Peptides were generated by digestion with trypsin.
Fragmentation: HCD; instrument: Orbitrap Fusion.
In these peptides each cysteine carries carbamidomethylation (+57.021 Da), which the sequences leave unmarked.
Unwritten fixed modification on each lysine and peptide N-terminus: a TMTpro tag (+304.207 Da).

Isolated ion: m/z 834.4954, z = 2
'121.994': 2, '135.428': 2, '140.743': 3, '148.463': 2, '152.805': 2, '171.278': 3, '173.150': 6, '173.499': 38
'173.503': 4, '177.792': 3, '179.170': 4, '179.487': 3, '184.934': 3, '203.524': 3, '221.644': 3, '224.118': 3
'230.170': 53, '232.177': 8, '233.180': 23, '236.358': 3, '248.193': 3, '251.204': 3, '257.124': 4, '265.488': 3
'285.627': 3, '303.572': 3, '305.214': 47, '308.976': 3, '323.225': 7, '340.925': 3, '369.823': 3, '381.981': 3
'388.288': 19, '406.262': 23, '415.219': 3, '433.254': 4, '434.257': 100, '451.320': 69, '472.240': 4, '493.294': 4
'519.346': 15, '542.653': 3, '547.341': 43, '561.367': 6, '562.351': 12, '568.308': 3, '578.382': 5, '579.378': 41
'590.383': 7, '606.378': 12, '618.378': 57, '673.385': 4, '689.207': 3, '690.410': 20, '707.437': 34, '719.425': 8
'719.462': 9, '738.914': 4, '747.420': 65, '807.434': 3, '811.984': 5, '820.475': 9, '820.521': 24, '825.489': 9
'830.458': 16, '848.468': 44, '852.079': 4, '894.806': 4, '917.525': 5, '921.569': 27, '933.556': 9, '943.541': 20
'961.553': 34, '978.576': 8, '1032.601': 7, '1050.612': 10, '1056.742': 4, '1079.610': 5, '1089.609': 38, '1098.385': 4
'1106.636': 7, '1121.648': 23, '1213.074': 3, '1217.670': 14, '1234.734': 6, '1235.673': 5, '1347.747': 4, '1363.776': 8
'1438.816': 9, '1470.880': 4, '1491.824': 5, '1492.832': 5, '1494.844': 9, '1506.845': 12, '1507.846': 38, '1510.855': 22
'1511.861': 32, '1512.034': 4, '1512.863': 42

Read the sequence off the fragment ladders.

The neutral mass calculated from the precursor m/z 834.4954 and charge 2+ is 1666.976 Da.

y series, C-terminal end first, starting from the mass of water plus a proton (19.018):
y1 451.320: +432.302 = K(+304.21)
y2 579.378: +128.058 = Q
y3 707.437: +128.059 = Q
y4 820.521: +113.084 = L/I
y5 921.569: +101.048 = T
y6 1050.612: +129.043 = E
y7 1121.648: +71.036 = A
y8 1234.734: +113.086 = L/I
Subtract the last y ion from the whole peptide (MH+): 433.25 = E with the terminal +304.21

In the b series, reading runs from the N-terminus and begins at a proton (1.007):
b1 434.257: +433.250 = E with the terminal +304.21
b2 547.341: +113.084 = L/I
b3 618.378: +71.037 = A
b4 747.420: +129.042 = E
b5 848.468: +101.048 = T
b6 961.553: +113.085 = L/I
b7 1089.609: +128.056 = Q
b8 1217.670: +128.061 = Q
Gap from the last b ion to MH+ - H2O: 432.30 = K(+304.21)

Peptide match ELAETLQQK; calc. mass 1666.975 Da. The masses do not tell L from I, so that choice is not read from the ladders.

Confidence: high
Marked peaks: {"434.26": "b1", "451.32": "y1", "747.42": "b4", "618.38": "b3", "305.21": "intact tag", "848.47": "b5", "547.34": "b2", "579.38": "y2", "1089.61": "b7", "707.44": "y3", "961.55": "b6", "921.57": "y5", "820.52": "y4", "1121.65": "y7", "406.26": "a1", "943.54": "b6-H2O", "690.41": "y3-NH3", "830.46": "b5-H2O", "519.35": "a2", "1217.67": "b8", "562.35": "y2-NH3", "1050.61": "y6", "820.48": "a5", "933.56": "a6", "825.49": "precursor-H2O^2", "719.43": "a4", "590.38": "a3", "1032.60": "y6-H2O", "561.37": "y2-H2O", "1234.73": "y8", "257.12": "int QQ", "472.24": "int ETLQ", "415.22": "int LAET"}